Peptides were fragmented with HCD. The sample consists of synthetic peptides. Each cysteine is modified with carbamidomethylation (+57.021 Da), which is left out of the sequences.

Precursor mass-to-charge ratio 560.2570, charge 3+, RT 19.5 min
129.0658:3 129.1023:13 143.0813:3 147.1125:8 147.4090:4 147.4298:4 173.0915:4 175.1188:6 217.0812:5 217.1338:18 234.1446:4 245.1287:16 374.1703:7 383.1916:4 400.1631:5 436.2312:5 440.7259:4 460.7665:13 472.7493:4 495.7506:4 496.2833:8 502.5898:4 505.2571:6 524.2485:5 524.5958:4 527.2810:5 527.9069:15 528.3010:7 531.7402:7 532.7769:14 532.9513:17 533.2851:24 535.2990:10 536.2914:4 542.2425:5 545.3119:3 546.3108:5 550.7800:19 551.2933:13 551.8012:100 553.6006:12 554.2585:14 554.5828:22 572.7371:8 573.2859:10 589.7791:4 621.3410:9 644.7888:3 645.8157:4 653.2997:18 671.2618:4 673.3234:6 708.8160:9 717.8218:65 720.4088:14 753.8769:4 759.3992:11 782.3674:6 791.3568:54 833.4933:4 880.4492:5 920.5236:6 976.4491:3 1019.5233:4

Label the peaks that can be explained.
175.1188 y1 +R
436.2312 y3 +FN
535.2990 y4 +V
720.4088 y6 +GK
880.4492 y7 +C
440.7259 y7++
573.2859 y9++ +HQ
653.2997 y10++ +C
717.8218 y11++ +E
791.3568 y12++ +F
527.9069 y12+++
245.1287 b2 +PF
374.1703 b3 +E
671.2618 b5 +CH
400.1631 b6++ +Q
572.7371 b9++ +CGK
644.7888 y10-NH3++
708.8160 y11-H2O++
217.1338 a2
554.2585 precursor-H2O+++
554.5828 precursor-NH3+++

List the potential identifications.
1. PFECHQCGKVFNR | secure, 99%